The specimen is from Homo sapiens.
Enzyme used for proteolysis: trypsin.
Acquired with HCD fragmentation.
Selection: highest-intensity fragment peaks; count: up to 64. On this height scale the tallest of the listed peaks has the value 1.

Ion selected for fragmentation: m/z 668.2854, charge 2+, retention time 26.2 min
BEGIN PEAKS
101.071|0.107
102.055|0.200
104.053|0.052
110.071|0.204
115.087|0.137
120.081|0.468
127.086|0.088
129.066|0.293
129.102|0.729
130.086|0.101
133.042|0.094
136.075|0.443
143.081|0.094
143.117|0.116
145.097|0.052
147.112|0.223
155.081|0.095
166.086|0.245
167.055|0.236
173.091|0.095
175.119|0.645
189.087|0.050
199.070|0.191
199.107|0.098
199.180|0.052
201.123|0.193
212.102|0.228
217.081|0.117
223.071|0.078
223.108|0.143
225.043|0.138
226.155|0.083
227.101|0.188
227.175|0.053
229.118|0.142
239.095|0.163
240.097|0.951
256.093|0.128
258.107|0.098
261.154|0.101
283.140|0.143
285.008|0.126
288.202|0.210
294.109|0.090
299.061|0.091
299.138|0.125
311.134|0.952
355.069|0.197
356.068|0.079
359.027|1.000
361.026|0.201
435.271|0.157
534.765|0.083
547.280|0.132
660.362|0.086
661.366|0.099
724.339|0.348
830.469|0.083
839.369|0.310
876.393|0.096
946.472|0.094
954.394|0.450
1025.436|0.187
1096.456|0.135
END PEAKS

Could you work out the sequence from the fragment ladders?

The neutral mass is 1334.556 Da for the 2+ precursor at m/z 668.2854.

y fragments, read from the C-terminus, starting with one water and one proton (19.018):
y1 175.119: +156.101 = R
y2 288.202: +113.083 = L/I
y3 435.271: +147.069 = F
y5 724.339: +289.068 = a gap consistent with C(+57.02) + E
y6 839.369: +115.030 = D
y7 954.394: +115.025 = D
y8 1025.436: +71.042 = A
y9 1096.456: +71.020 = A
Whole peptide (MH+) minus the last y ion: 239.11 = a gap, left open

The b series is read from the N-terminus and starts from a proton (1.007):
b? 240.097: +239.090 = a gap, left open
b? 311.134: +71.037 = A

Together the steps give [239.090]AADD[289.068]FLR, with each open stretch written as its mass. Read L as L or I.

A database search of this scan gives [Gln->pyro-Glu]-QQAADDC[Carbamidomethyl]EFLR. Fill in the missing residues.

The gap of 239.090 is [Gln->pyro-Glu]-QQ, calculated 239.091.
The gap of 289.068 is C[Carbamidomethyl]E, calculated 289.073.
Calculated mass 1334.556 Da; observed 1334.556 Da.

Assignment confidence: 99%
Fragment assignments: 311.134: b3, 240.097: b2, 175.119: y1, 120.081: imm. F, 954.394: y7, 724.339: y5, 839.369: y6, 212.102: a2, 288.202: y2, 102.055: imm. E, 1025.436: y8, 435.271: y3, 283.140: a3, 115.087: internal-AA-CO, 1096.456: y9, 547.280: y4-NH3, 101.071: imm. Q, 258.107: internal-AAD, 143.081: internal-AA, 133.042: imm. C(cam), 294.109: b3-NH3, 223.071: b2-NH3